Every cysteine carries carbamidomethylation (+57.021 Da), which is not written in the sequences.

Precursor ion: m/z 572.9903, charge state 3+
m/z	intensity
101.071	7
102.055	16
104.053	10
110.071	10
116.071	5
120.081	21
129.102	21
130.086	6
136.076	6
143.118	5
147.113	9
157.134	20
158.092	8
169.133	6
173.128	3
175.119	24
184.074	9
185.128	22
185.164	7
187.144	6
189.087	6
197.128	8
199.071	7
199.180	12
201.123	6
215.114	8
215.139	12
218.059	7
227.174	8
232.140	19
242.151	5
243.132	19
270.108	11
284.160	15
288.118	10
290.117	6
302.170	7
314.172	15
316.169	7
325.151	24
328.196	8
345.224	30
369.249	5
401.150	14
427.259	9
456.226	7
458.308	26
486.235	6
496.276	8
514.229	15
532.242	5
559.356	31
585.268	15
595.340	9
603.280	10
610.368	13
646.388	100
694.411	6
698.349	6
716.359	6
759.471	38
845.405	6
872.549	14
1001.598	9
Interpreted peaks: {"175.12": "y1 +R", "232.14": "y2 +G", "345.22": "y3 +L", "458.31": "y4 +I", "559.36": "y5 +T", "646.39": "y6 +S", "759.47": "y7 +L", "872.55": "y8 +L", "1001.60": "y9 +E", "288.12": "b3 +ESA", "532.24": "b5 +MI", "603.28": "b6 +A", "716.36": "b7 +L", "845.41": "b8 +E", "158.09": "y1-17", "215.11": "y2-17", "328.20": "y3-17", "199.07": "b2-18", "270.11": "b3-18", "401.15": "b4-18", "514.23": "b5-18", "585.27": "b6-18", "698.35": "b7-18", "102.06": "a1", "189.09": "a2", "157.13": "internal IA-28", "173.13": "internal LS-28", "185.13": "internal IA", "187.14": "internal TI-28", "197.13": "internal TI-18", "199.18": "internal LL-28", "201.12": "internal LS", "215.14": "internal TI", "227.17": "internal LL", "243.13": "internal LE", "284.16": "internal LST-18", "290.12": "internal SAM", "302.17": "internal LST", "314.17": "internal ALE", "316.17": "internal AMI", "104.05": "Imm-M"}
Possible peptides:
1. ESAMIALELLSTILGR [99%]
Mods: none
Formula: C75H133N19O24S
Monoisotopic mass: 1715.9492 Da
Precursor mass error: -0.1 ppm
Matched intensity: 74%
Backbone bonds with an ion: 12 of 15
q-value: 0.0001
Protein match: eIF-2-alpha kinase activator GCN1 (NCU05803, Q7S5P0)
Order not shown by the fragments: E1-A3, M4-I5

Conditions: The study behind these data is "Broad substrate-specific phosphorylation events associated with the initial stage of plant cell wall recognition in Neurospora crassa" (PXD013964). In terms of species, the sample is from Neurospora crassa. Sample conditions: strain: FGSC 2489; genotype: wild type; medium: Vogel's salts, pre-grown on 2% sucrose; treatment: glucomannodextrins; dose: 2 mM; time: 2 minute. Proteolysis: trypsin. Data were collected on Q Exactive.